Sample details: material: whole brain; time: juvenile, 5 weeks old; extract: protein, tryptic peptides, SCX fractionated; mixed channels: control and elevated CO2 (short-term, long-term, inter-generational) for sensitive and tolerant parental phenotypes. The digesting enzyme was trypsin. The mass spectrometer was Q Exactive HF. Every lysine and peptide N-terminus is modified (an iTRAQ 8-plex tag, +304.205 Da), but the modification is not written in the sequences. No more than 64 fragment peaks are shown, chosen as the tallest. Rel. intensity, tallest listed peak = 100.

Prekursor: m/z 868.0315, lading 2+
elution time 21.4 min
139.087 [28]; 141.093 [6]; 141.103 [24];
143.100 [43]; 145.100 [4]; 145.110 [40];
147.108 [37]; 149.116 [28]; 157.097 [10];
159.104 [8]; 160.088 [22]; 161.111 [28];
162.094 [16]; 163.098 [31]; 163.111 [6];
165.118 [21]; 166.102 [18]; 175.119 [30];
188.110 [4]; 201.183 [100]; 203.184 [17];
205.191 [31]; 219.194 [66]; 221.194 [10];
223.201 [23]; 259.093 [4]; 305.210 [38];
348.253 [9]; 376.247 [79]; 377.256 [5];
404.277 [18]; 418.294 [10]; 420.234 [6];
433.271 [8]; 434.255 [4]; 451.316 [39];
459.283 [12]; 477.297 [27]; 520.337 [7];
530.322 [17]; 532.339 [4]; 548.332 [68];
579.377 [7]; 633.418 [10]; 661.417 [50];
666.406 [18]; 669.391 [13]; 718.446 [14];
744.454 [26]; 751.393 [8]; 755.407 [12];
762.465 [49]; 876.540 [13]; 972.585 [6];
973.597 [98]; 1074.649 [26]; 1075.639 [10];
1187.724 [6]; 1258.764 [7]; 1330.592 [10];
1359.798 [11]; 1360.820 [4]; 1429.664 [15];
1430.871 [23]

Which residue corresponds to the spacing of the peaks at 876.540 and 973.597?
Gap of 97.057 observed, consistent with residue mass 97.053 for proline (P).

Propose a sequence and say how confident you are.
#1 ATAITPPLSQK (0.99)

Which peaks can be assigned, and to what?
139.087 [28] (unassigned); 141.093 [6] (unassigned); 141.103 [24] (unassigned);
143.100 [43] (unassigned); 145.100 [4] (unassigned); 145.110 [40] (unassigned);
147.108 [37] (unassigned); 149.116 [28] (unassigned); 157.097 [10] (unassigned);
159.104 [8] (unassigned); 160.088 [22] (unassigned); 161.111 [28] (unassigned);
162.094 [16] (unassigned); 163.098 [31] (unassigned); 163.111 [6] (unassigned);
165.118 [21] (unassigned); 166.102 [18] (unassigned); 175.119 [30] (unassigned);
188.110 [4] (unassigned); 201.183 [100] (unassigned); 203.184 [17] (unassigned);
205.191 [31] (unassigned); 219.194 [66] (unassigned); 221.194 [10] (unassigned);
223.201 [23] (unassigned); 259.093 [4] (unassigned); 305.210 [38] (tag ion);
348.253 [9] (a(1)); 376.247 [79] (b(1)); 377.256 [5] (unassigned);
404.277 [18] (unassigned); 418.294 [10] (unassigned); 420.234 [6] (unassigned);
433.271 [8] (unassigned); 434.255 [4] (unassigned); 451.316 [39] (y(1));
459.283 [12] (b(2)-18); 477.297 [27] (b(2)); 520.337 [7] (a(3));
530.322 [17] (b(3)-18); 532.339 [4] (unassigned); 548.332 [68] (b(3));
579.377 [7] (y(2)); 633.418 [10] (a(4)); 661.417 [50] (b(4));
666.406 [18] (y(3)); 669.391 [13] (unassigned); 718.446 [14] (unassigned);
744.454 [26] (b(5)-18); 751.393 [8] (unassigned); 755.407 [12] (unassigned);
762.465 [49] (b(5)); 876.540 [13] (y(5)); 972.585 [6] (unassigned);
973.597 [98] (y(6)); 1074.649 [26] (y(7)); 1075.639 [10] (unassigned);
1187.724 [6] (y(8)); 1258.764 [7] (y(9)); 1330.592 [10] (unassigned);
1359.798 [11] (y(10)); 1360.820 [4] (unassigned); 1429.664 [15] (unassigned);
1430.871 [23] (unassigned)